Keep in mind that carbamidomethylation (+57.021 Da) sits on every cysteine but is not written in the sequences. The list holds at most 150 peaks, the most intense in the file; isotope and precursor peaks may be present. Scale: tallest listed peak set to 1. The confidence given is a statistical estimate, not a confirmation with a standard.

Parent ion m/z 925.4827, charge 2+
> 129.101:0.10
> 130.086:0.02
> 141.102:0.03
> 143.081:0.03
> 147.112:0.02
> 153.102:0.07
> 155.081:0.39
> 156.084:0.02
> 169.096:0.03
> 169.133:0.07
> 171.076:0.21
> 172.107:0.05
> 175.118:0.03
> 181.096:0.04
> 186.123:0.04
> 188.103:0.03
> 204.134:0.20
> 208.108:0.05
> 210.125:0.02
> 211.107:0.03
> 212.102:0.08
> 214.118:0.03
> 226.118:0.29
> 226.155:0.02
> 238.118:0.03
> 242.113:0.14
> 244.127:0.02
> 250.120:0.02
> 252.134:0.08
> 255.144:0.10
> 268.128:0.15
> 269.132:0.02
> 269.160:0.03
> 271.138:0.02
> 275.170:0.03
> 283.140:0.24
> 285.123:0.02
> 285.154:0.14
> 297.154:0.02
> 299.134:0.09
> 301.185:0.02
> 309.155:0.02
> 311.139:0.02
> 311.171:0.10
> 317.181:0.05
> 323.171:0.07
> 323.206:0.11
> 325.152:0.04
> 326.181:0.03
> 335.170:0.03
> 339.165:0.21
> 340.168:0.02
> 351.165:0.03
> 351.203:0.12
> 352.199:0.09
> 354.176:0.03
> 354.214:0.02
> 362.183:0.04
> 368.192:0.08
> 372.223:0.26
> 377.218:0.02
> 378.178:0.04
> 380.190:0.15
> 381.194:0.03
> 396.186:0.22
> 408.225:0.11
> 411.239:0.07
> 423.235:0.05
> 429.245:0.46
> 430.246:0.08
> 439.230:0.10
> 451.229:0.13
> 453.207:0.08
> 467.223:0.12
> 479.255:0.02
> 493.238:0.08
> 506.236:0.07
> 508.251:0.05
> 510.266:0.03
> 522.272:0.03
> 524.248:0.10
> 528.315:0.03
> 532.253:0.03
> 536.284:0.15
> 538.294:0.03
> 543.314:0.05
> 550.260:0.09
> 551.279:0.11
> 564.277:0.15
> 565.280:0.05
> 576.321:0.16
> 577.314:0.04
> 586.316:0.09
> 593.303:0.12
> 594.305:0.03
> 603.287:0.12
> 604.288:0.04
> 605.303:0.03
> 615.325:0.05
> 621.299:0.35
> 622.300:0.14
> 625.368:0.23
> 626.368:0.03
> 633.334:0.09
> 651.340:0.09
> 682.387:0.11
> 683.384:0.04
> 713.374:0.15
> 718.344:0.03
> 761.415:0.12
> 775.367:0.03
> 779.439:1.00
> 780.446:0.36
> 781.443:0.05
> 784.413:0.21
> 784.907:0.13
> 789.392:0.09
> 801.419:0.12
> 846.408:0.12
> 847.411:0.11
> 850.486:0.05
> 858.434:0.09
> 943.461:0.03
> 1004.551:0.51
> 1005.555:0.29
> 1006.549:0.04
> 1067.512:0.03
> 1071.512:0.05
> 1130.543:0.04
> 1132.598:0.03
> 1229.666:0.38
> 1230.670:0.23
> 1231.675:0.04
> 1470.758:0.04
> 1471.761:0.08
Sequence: GPSGPPGAPGAPGAPGPVGPAGK - 0.99
Modified residues: none | Formula: C82H128N24O25 | Monoisotopic mass: 1848.9482 Da
Interpreted peaks:
y1-H2O 129.101
y1-NH3 130.086
int AP-CO 141.102
y1 147.112
b2 155.081
b2 iso1 156.084
int AP 169.096
y2-H2O 186.123
y2 204.134
a3 214.118
int PGA 226.118
b3 242.113
int GPP 252.134
a4 271.138
y3 275.170
int GAPG 283.140
int APGA 297.154
b4 299.134
int GPPG 309.155
int GPVG 311.171
int PPGA 323.171
int PSGP 339.165
int PSGP iso1 340.168
int PGPV 351.203
y4-H2O 354.214
a5 368.192
y4 372.223
b5-H2O 378.178
int PGAPG 380.190
int PGAPG iso1 381.194
b5 396.186
int PGPVG 408.225
y5 429.245
y5 iso1 430.246
int PGAPGA 451.229
b6 493.238
y6 528.315
b7-H2O 532.253
y13++ 538.294
b7 550.260
a8 593.303
a8 iso1 594.305
b8-H2O 603.287
b8-H2O iso1 604.288
y15++ 615.325
b8 621.299
b8 iso1 622.300
y7 625.368
y7 iso1 626.368
y8 682.387
b9 718.344
b10 775.367
y9 779.439
y9 iso1 780.446
y9 iso2 781.443
b11 846.408
b11 iso1 847.411
y10 850.486
b12 943.461
y12 1004.551
y12 iso1 1005.555
y12 iso2 1006.549
b14 1071.512
y14 1132.598
y15 1229.666
y15 iso1 1230.670
y15 iso2 1231.675

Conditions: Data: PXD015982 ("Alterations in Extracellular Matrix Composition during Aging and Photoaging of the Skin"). Digestion was done with trypsin. The measurements were made on LTQ Orbitrap Velos.